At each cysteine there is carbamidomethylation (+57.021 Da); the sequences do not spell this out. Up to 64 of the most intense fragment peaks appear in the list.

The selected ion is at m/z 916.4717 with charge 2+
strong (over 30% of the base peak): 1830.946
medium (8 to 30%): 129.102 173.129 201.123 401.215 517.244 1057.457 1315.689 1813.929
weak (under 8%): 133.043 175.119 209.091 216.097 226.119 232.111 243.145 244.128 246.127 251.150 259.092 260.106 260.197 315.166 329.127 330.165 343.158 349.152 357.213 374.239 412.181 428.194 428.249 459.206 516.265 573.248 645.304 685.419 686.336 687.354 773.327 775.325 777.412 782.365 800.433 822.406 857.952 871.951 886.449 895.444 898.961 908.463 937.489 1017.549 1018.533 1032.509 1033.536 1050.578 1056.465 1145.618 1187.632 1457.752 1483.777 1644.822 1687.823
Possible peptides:
  KDIACVIHIHQPACVA, high, 99%
Calculated mass: 1830.9233 Da
Mass error: +3.0 ppm
Intensity explained: 29%
Cleavages seen: 12 of 15
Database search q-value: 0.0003
Precursor neutral mass: 1830.929 Da
Stretches of unproven order: K1-D2, C5-V6, P12-A13
Ions assigned:
133.043	Imm-C(cam)
226.119	b2-H2O
244.128	b2
329.127	int PAC
349.152	y3
357.213	b3
428.194	int PACV
428.249	b4
516.265	int HIHQ
517.244	y5
645.304	y6
687.354	b6
782.365	y7
800.433	b7
822.406	b14 2+
871.951	b15 2+
895.444	y8
937.489	b8
1032.509	y9
1033.536	b9-NH3
1050.578	b9
1187.632	b10
1315.689	b11
1483.777	b13

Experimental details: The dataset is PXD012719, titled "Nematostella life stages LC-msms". Taxonomy: Nematostella vectensis. Proteins were subjected to digestion with trypsin. Data acquired on Q Exactive. Fragment m/z values are singly charged equivalents where a charge could be assigned, and as recorded otherwise.